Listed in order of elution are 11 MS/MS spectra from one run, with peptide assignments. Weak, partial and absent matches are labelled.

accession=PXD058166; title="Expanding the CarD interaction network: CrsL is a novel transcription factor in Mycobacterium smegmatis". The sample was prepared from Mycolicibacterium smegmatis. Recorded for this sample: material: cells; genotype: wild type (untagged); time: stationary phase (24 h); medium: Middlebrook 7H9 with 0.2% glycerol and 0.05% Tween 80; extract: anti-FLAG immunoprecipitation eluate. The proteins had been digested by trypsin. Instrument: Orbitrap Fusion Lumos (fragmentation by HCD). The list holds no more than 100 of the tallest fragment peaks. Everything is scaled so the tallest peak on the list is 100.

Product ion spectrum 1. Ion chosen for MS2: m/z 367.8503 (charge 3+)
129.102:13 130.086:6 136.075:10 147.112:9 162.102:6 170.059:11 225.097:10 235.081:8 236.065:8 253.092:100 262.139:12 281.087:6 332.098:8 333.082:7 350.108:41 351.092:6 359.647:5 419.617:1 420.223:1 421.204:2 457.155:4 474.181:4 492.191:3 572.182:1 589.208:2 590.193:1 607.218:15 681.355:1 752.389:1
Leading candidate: WYADKQYK 90%
PTMs: none; Order not shown by the fragments: W1-Y2, D4-Y7
Fragment ions: y_1 = 147.112, y_5 = 681.355, y_6 = 752.389, y_1-H2O = 129.102, y_1-NH3 = 130.086, y_3-H2O = 420.223, y_3-NH3 = 421.204, Y immonium = 136.075

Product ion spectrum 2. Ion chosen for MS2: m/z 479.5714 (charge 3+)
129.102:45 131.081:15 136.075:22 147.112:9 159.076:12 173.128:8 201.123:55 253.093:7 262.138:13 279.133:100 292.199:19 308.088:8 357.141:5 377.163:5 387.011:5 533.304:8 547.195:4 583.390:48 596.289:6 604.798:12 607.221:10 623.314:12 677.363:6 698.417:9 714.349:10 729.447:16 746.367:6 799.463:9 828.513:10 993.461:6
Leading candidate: DLSKNSDGSWTVK 90%
PTMs: none; Order not shown by the fragments: D1-L2, S3-K4, N5-D7, G8-S9, W10-V12
Fragment ions: y_1 = 147.112, y_4 = 533.304, y_6 = 677.363, y_9 = 993.461, y_11²⁺ = 604.798, y_1-H2O = 129.102, y_11-NH3²⁺ = 596.289, a_2 = 201.123

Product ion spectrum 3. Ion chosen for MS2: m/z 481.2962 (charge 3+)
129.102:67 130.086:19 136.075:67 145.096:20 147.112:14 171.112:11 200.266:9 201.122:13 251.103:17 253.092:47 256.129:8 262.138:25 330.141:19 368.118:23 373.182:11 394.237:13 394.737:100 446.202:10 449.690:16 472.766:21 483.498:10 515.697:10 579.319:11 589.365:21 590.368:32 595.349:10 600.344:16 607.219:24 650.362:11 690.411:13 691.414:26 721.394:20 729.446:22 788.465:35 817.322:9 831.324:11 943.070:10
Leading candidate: RTDVKIPVVSVTK 90%
PTMs: none; Order not shown by the fragments: R1-D3, V4-K5, P7-T12
Fragment ions: y_1 = 147.112, y_7 = 729.446, b_3 = 373.182, b_5 = 600.344, y_1-H2O = 129.102, y_1-NH3 = 130.086

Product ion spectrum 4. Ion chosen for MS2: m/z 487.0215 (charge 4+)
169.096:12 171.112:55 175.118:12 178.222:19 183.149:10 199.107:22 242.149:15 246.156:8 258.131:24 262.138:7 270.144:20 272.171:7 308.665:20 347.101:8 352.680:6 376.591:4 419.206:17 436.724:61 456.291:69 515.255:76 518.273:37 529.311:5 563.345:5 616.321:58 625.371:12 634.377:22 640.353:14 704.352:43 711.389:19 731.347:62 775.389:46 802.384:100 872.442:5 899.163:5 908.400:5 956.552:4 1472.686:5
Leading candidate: KRPEFGKLTPLYPNER 90%
PTMs: none; Order not shown by the fragments: K1-T9, P10-L11, P13-E15
Fragment ions: y_1 = 175.118, y_4 = 515.255, y_4²⁺ = 258.131, b_9²⁺ = 529.311, b_11²⁺ = 634.377, b_5-H2O = 640.353, b_11-H2O²⁺ = 625.371
Probable second peptide in the scan: GLADC(cam)PLAR (2+), giving b_2 = 171.112, b_3 = 242.149, y_2 = 246.156, y_4 = 456.291, y_5 = 616.321, y_6 = 731.347, y_7 = 802.384

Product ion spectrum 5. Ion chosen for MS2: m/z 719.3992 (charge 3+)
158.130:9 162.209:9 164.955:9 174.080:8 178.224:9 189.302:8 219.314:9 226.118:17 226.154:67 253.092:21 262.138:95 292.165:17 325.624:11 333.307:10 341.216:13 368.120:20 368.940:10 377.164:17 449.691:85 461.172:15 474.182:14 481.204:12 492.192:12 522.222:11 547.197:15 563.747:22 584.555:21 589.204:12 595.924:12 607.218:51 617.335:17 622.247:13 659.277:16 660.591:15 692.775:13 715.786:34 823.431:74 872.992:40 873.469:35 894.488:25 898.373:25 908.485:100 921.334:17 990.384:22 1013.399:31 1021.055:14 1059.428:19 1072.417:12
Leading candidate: RSRPQEPPTLAPSVEVAPKP 60%; another sequence or form 40%
Fragment ions: y_3 = 341.216, b_11²⁺ = 617.335, b_15²⁺ = 823.431, b_17²⁺ = 908.485, b_19²⁺ = 1021.055, y_2-H2O = 226.154

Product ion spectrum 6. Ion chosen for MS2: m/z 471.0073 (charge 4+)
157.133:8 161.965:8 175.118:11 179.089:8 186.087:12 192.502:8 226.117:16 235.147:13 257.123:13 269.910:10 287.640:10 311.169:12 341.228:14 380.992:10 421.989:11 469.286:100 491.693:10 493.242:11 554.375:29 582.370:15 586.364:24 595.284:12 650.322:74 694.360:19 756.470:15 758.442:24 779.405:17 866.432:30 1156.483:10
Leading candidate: RAIQIPGAAHSALEYQR 90%
PTMs: none; Order not shown by the fragments: R1-I3, P6-H10, A12-L13, E14-Q16
Fragment ions: y_1 = 175.118, y_4 = 595.284, y_6 = 779.405, y_7 = 866.432, y_12²⁺ = 650.322, b_3 = 341.228, b_4 = 469.286, b_4²⁺ = 235.147, b_5 = 582.370, y_8-H2O²⁺ = 493.242, a_5 = 554.375, PGA internal = 226.117

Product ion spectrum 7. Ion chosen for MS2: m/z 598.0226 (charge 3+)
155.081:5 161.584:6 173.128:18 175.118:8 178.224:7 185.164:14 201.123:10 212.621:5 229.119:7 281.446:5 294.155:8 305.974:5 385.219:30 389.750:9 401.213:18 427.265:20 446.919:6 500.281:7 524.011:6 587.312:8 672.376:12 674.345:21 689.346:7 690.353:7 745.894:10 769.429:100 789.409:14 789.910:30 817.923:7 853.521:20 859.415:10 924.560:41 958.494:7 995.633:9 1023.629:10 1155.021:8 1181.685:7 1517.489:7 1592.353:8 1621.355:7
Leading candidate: RVLIVGSAGAVPGALAGQR 90%
PTMs: none; Order not shown by the fragments: R1-G9, G13-Q18
Fragment ions: y_1 = 175.118, y_7 = 672.376, y_8 = 769.429, y_8²⁺ = 385.219, b_9 = 853.521, b_9²⁺ = 427.265, b_10 = 924.560, b_11 = 1023.629, b_8-H2O²⁺ = 389.750, a_11 = 995.633, PG internal = 155.081

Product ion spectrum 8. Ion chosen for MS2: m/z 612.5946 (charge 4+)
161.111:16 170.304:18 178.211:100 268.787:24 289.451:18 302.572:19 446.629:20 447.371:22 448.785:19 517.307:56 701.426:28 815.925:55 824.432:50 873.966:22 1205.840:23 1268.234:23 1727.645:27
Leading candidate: QGAHVGVLMETRPSALVAIAALSR 60%; another sequence or form 40%
Fragment ions: y_5 = 517.307, y_7 = 701.426, b_16²⁺ = 824.432, b_17²⁺ = 873.966, y_9-NH3²⁺ = 448.785, b_16-NH3²⁺ = 815.925

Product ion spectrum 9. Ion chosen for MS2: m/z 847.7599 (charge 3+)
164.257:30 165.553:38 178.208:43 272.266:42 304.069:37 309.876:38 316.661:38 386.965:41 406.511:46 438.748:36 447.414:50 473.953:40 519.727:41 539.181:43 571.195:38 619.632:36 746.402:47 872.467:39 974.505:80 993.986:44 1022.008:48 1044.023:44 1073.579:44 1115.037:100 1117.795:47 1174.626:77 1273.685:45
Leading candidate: LAQGELSTTDDHVTVDITELLDR 90%
PTMs: none; Order not shown by the fragments: L1-Q3, G4-E5, L6-H12, D16-I17, T18-R23
Fragment ions: y_6 = 746.402, y_8 = 974.505, y_9 = 1073.579, y_10 = 1174.626, y_11 = 1273.685, y_18²⁺ = 1022.008, y_20²⁺ = 1115.037

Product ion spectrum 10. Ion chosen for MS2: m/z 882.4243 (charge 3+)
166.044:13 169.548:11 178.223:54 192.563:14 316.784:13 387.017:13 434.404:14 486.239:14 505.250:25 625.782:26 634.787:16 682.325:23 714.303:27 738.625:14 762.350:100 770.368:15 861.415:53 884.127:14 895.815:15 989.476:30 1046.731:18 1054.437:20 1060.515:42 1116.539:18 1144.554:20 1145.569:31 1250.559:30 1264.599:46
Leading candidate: APGSEGGSAPDGALTLGFAQVGAESGWR 90%
PTMs: none; Order not shown by the fragments: A1-A9, P10-A13, L14-L16, G17-F18, G22-E24, S25-R28
Fragment ions: y_4 = 505.250, y_7 = 762.350, y_8 = 861.415, y_9 = 989.476, y_10 = 1060.515, y_12 = 1264.599, b_9 = 714.303, b_13 = 1054.437, y_9-H2O²⁺ = 486.239, b_15-H2O = 1250.559

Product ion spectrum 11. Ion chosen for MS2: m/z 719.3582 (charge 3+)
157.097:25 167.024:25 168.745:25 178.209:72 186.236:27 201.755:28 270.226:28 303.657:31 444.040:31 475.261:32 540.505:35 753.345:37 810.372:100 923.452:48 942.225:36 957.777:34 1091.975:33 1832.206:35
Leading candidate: YDAELEQALSIIGYDTAGAR 60%; another sequence or form 40%
Fragment ions: y_5 = 475.261, y_7 = 753.345, y_8 = 810.372, y_9 = 923.452